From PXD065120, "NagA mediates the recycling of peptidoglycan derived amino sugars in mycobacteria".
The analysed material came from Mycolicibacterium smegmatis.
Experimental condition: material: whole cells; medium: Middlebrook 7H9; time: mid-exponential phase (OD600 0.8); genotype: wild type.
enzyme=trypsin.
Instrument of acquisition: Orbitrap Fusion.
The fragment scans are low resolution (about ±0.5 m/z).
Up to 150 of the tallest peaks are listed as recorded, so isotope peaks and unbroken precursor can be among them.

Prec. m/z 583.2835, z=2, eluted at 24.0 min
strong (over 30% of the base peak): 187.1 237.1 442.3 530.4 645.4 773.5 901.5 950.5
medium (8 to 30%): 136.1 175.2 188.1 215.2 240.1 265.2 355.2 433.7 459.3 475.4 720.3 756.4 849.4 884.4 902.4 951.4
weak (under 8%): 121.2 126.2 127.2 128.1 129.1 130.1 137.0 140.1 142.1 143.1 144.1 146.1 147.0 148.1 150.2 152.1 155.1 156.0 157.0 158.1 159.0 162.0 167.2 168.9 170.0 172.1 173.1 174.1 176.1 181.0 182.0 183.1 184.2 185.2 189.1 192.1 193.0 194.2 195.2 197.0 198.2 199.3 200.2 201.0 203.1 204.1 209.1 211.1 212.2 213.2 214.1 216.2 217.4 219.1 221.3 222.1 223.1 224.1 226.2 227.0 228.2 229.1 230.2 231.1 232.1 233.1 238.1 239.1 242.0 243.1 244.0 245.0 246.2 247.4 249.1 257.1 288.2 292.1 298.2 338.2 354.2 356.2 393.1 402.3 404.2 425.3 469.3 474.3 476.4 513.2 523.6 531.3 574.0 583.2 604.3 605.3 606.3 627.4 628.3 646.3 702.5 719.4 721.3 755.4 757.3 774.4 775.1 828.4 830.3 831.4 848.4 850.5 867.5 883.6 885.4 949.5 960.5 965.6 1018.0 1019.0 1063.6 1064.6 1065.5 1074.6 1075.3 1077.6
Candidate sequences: {"TYQQDAGNIR": 0.99}
Mods: none; Calculated monoisotopic mass: 1164.5523 Da; Precursor mass error: +0.1 ppm; Explained intensity: 54%; Backbone bonds with an ion: 8 of 9; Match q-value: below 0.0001; Neutral mass: 1164.552 Da; Residues the ladder does not order: T1-Y2
Peaks accounted for:
- immonium Y, 136.1
- y1-NH3, 158.1
- y1, 175.2
- a2, 237.1
- b2, 265.2
- y2, 288.2
- y3, 402.3
- y4-NH3 or y8-H2O++, 442.3
- y4, 459.3
- y5, 530.4
- y5 iso1, 531.3
- y6, 645.4
- y6 iso1, 646.3
- y7-H2O, 755.4
- y7-NH3, 756.4
- y7-NH3 iso1, 757.3
- y7, 773.5
- y7 iso1, 774.4
- y8-NH3, 884.4
- y8-NH3 iso1, 885.4
- y8, 901.5
- y8 iso1, 902.4